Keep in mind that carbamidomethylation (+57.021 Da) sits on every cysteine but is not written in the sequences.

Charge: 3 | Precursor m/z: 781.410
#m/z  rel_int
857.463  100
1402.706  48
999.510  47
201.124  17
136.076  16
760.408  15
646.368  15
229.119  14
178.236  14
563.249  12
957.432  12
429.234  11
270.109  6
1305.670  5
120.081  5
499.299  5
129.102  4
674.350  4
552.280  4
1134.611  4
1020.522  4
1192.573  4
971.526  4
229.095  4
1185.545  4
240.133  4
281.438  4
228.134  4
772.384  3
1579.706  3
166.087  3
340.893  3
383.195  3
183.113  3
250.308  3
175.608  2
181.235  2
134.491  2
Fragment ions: y7 = 857.463, y12 = 1402.706, a2 = 201.124, imm. Y = 136.076, y6 = 760.408, y5 = 646.368, b2 = 229.119, y7 2+ = 429.234, int PGD = 270.109, y11 = 1305.670, imm. F = 120.081, y4 = 499.299, b5-H2O = 552.280, y8 = 1020.522, b11-NH3 = 1192.573, int NN = 229.095, int LN = 228.134, int PGDL = 383.195
Possible identities:
* EVLNNIEKPGDLYPNFINPR | strong, 90%
Modified residues: none
Chemical formula: C106H164N28O32
Theoretical neutral mass: 2341.2066 Da
Bonds covered: 8 of 19
Protein match: alpha-1,2-Mannosidase (LOC113500731, A0A7E5W9V0)
Observed mass: 2341.208 Da
Order not shown by the fragments: E1-V2, L3-K8, G10-L12, I17-R20

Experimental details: Organisms in this study: Spodoptera frugiperda and Trichoplusia ni. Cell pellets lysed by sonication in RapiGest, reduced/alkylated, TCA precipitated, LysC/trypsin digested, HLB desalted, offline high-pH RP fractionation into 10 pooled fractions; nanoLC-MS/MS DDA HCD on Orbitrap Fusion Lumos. Experimental condition: strain: High Five; material: cells; extract: tryptic peptides, high pH reversed-phase prefractionated; method: MaxQuant Andromeda peak list, HCD FTMS. The sample was digested using trypsin. Charge deconvolution was applied to those fragments whose charge was readable.